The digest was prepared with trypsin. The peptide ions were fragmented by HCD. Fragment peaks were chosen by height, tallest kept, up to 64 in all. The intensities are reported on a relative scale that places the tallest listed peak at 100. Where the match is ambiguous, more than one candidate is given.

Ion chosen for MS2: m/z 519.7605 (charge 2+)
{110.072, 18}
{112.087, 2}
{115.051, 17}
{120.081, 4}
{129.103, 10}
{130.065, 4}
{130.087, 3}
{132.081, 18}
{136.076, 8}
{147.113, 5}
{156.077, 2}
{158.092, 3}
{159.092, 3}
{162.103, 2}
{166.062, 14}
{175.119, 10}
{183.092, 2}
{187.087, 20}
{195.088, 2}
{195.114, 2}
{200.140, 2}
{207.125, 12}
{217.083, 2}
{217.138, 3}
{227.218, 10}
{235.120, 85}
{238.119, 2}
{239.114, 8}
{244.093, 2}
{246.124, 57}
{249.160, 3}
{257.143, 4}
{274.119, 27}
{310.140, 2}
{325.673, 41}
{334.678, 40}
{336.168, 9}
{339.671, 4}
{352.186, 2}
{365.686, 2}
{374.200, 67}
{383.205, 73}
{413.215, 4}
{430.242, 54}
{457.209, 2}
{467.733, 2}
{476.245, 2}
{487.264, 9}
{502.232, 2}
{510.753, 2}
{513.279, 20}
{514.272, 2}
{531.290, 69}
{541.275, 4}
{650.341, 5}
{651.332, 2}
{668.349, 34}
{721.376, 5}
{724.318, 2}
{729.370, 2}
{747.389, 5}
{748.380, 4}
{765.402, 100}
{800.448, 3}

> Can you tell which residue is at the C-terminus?
Arginine, R.

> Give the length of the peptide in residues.
Length: 9 residues.

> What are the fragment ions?
110.072: Imm-H | 112.087: Imm-R-NH3 | 158.092: y(1)-NH3 | 159.092: Imm-W | 175.119: y(1) | 207.125: internal-PH-CO | 235.120: internal-PH | 239.114: internal-HT | 246.124: a(2) | 257.143: y(5)-H2O^2 | 274.119: b(2) | 325.673: y(6)-H2O^2 | 334.678: y(6)^2 | 336.168: internal-PHT | 374.200: y(7)-H2O^2 | 383.205: y(7)^2 | 413.215: y(4)-NH3 | 430.242: y(4) | 467.733: y(8)-NH3^2 | 476.245: y(8)^2 | 510.753: p-H2O^2 | 513.279: y(5)-H2O | 531.290: y(5) | 650.341: y(6)-H2O | 668.349: y(6) | 747.389: y(7)-H2O | 748.380: y(7)-NH3 | 765.402: y(7)

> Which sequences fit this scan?
SWPHTPTGR [99%]